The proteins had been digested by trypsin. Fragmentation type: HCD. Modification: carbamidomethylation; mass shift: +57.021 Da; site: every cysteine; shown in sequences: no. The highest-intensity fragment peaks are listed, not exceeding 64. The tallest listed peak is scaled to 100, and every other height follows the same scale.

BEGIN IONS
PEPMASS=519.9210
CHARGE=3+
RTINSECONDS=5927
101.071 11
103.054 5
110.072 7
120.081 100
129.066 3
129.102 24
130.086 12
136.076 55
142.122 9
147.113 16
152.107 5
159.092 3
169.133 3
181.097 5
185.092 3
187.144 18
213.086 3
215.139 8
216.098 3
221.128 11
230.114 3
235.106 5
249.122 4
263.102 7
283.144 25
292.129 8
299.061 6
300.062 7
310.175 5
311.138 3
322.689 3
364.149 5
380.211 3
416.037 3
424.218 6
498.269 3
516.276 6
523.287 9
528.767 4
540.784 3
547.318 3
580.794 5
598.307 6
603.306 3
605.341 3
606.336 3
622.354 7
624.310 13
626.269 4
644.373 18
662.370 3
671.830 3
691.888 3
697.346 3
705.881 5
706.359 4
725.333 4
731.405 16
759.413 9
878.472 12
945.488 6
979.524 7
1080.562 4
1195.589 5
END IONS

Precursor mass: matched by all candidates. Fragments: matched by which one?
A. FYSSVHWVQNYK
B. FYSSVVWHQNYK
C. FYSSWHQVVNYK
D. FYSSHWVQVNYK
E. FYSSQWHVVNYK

Best fit: E
Matched b and y fragment ions: 6 for A, 6 for B, 8 for C, 7 for D and 11 for E.

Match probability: 99%
Interpreted peaks:
101.07,imm. Q
110.07,imm. H
120.08,imm. F
129.10,y1-H2O
130.09,y1-NH3
136.08,imm. Y
147.11,y1
159.09,imm. W
216.10,int(SQ)
283.14,a2
310.18,y2
311.14,b2
380.21,y6(2+)
424.22,y3
523.29,y4
528.77,y8-NH3(2+)
580.79,y9(2+)
622.35,y5
624.31,y10(2+)
759.41,y6
945.49,y7
Likely interfering peptide: LTFDTTFSPNTGKK, charge 3, m/z 519.60; its peaks: b2 215.14, y5 547.32, y6 644.37, y7 731.41, y8 878.47, y9 979.52, y10 1080.56, y11 1195.59